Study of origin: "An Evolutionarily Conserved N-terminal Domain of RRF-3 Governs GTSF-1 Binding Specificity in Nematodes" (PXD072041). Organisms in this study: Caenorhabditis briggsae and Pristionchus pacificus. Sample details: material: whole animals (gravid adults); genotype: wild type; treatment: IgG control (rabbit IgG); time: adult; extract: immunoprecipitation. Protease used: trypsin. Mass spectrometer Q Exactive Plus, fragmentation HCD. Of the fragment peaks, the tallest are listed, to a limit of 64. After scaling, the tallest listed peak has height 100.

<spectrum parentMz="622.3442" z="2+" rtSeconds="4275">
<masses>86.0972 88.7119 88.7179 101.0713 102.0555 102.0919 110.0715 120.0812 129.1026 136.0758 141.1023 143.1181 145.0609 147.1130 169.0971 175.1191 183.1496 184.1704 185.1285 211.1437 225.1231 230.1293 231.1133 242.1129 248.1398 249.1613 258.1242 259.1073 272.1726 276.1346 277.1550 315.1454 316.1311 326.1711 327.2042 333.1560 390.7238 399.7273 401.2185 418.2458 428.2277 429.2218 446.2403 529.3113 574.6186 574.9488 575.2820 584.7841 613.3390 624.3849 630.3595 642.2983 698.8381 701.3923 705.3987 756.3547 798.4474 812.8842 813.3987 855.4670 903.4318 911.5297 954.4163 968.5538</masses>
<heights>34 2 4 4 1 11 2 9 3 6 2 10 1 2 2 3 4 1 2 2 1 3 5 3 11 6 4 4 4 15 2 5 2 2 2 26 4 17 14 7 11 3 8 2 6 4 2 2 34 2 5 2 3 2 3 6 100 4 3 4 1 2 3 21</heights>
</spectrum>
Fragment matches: y8 (798.4474); L/I immonium (86.0972); prec-18(2+) (613.3390); b3 (333.1560); y10 (968.5538); y8(2+) (399.7273); b2 (276.1346); a2 (248.1398); b4-18 (428.2277); F immonium (120.0812); b4 (446.2403); a4 (418.2458); b3-18 (315.1454); y6 (630.3595); b2-17 (259.1073); y2 (272.1726); int. IP-28 (183.1496); b2-18 (258.1242); a1 (101.0713); y8-18(2+) (390.7238); y1 (175.1191); int. PA (169.0971); b3-17 (316.1311); y9 (911.5297); y5 (529.3113); int. IP (211.1437); y7 (701.3923); int. PA-28 (141.1023)
Proposed peptide: QFGIPATTGVPR
Assignment confidence: 99%
Intensity explained: 72%; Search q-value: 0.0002